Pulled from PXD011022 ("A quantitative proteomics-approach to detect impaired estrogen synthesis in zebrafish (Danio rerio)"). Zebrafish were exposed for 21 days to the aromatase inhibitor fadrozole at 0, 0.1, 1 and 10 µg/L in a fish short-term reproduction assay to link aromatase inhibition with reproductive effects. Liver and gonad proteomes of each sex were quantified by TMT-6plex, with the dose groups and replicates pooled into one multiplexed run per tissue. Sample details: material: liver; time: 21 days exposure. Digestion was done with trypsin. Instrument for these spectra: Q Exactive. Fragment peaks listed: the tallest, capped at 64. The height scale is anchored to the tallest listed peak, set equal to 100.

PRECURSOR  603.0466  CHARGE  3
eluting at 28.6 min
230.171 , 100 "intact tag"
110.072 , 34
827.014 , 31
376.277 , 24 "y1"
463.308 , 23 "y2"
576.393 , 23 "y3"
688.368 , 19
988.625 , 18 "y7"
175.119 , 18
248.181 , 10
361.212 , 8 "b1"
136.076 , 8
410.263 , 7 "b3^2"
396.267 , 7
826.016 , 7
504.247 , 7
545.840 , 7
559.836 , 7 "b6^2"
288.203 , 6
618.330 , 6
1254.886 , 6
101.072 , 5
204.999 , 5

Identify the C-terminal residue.
Lysine (K)

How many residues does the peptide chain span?
Peptide length = 10 residues.

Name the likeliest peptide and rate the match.
(tmt)-MTK(tmt)PTTIISK(tmt), 99%

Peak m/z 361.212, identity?
The identity of the m/z 361.212 peak is b1: the first residue (M), charge 1+.

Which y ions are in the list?
y1, y2, y3 and y7.

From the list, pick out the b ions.
b1, b3 and b6.

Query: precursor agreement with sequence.
From the calculated m/z, 603.0492, an error of -4.3 ppm follows.